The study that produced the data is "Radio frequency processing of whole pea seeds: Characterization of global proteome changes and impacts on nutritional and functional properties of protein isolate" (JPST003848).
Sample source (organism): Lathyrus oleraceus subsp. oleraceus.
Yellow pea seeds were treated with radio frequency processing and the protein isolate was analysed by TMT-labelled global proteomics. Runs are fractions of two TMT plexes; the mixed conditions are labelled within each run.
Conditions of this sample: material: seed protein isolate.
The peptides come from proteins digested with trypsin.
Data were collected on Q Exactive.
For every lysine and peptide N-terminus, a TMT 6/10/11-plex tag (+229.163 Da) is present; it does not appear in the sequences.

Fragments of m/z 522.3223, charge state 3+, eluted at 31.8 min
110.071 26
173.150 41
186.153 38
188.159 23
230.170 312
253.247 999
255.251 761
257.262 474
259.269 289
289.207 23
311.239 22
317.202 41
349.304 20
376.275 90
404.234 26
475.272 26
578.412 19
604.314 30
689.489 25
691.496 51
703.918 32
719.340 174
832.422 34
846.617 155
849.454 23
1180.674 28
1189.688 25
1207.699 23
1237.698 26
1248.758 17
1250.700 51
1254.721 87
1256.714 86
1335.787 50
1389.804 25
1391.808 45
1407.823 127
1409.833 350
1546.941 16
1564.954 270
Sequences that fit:
#1 SSAEDLKK | 0.90
Formula: C60[13C]12H124N13[15N]3O21
Calculated monoisotopic mass: 1563.9441 Da
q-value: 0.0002
From protein: 5-methyltetrahydropteroyltriglutamate--homocysteine S-methyltransferase (KIW84_032937, A0A068LJH6)
Location: 29-36
Taxon: Pisum sativum
Order not shown by the fragments: none
Fragment annotation: 376.28 [y1]; 846.62 [y3]; 1248.76 [y7]; 317.20 [b1]; 404.23 [b2]; 475.27 [b3]; 604.31 [b4]; 719.34 [b5]; 832.42 [b6]; 1189.69 [b7]; 289.21 [a1]; 1564.95 [parent]; 230.17 [tag ion]